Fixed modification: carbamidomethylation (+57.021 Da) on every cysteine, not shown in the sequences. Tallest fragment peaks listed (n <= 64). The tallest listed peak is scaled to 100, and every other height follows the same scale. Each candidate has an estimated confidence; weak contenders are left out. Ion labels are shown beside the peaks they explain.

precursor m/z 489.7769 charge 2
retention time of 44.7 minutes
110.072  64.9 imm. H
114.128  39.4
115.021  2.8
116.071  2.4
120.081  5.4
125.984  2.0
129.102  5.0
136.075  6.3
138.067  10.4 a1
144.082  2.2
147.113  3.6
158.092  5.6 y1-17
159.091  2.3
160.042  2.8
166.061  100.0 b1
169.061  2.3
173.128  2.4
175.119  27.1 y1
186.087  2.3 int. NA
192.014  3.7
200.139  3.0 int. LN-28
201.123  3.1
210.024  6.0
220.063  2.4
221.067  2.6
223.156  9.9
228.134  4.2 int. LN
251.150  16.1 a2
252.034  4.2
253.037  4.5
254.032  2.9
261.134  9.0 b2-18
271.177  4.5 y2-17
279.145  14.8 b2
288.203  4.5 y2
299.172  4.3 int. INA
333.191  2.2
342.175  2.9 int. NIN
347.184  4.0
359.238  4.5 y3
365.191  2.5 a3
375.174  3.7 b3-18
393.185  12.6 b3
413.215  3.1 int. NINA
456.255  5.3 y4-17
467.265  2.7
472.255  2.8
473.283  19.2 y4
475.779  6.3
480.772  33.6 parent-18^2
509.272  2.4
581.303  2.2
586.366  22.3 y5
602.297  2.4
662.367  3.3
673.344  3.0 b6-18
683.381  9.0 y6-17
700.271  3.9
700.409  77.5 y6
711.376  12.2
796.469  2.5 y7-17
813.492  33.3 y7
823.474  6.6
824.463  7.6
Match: [Formyl]-HLNINAIR [fairly confident]
PTMs: formylation on the N-terminus; Monoisotopic mass: 977.5407 Da; Precursor error: -1.4 ppm; Cleavages seen: 7 of 7; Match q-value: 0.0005; Order not shown by the fragments: none

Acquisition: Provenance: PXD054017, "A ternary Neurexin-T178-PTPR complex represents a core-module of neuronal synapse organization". Species in the dataset: Mus musculus and Rattus norvegicus. Conditions of this sample: genotype: T178B knockdown (shRNA); treatment: affinity purification with anti-PTPRS; method: Q Exactive HF-X, HCD top25. For digestion, trypsin was used.